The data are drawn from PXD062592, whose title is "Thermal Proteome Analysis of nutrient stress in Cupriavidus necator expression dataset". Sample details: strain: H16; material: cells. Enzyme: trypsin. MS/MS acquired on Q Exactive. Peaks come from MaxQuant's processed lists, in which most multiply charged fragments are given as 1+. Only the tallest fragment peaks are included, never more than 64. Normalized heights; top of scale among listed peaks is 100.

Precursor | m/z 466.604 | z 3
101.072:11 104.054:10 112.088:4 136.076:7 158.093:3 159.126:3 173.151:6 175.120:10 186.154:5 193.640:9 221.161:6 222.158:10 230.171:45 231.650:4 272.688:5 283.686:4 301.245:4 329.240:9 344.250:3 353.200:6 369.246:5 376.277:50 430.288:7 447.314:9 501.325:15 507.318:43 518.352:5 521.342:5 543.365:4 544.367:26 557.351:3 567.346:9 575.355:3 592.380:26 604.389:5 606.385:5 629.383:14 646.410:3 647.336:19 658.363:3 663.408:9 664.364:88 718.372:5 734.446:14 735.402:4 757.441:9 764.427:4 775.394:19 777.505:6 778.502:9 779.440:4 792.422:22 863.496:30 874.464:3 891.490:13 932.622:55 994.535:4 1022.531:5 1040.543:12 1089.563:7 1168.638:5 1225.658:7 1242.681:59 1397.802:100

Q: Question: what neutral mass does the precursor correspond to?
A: Neutral mass: 1396.790 Da; formula: (m/z − 1.00728) × 3.

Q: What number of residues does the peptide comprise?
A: 8 amino acid residues.

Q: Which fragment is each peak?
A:
y1: 376.277
y2: 507.318
y3: 606.385
y4: 663.408
y5: 734.446
b1^2: 193.640
b3: 664.364
b4: 735.402
b5: 792.422
b6: 891.490
b7: 1022.531
y7-H2O: 994.535
b3-NH3: 647.336
b4-NH3: 718.372
b5-NH3: 775.394
b6-NH3: 874.464
a2: 521.342
a5: 764.427
a6: 863.496
precursor: 1397.802
M immonium: 104.054
R-NH3 immonium: 112.088
Y immonium: 136.076
cleaved tag: 230.171

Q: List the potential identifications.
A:
1. (+229.16)-RYDAGVMK(+229.16)	secure

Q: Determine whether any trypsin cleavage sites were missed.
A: 1, namely after R1.